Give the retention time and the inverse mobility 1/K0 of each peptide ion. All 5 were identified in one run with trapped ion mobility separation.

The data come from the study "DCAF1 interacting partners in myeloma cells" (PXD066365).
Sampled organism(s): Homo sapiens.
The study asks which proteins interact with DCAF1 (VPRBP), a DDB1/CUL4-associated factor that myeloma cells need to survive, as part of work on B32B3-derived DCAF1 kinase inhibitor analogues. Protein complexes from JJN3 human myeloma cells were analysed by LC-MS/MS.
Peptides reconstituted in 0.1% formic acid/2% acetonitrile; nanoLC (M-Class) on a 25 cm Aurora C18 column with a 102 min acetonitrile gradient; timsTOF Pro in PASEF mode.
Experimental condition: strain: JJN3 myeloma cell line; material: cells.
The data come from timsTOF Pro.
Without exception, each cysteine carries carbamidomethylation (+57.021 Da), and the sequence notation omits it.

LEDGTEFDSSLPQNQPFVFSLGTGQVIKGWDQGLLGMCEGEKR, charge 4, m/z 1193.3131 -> 1/K0 1.104, RT 106.1 min
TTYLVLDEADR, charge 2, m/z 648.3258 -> 1/K0 0.934, RT 70.3 min
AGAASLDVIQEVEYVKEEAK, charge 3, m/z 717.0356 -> 1/K0 0.933, RT 93.3 min
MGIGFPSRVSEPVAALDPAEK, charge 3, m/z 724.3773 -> 1/K0 0.973, RT 110.3 min
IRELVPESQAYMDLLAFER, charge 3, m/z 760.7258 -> 1/K0 0.925, RT 102.1 min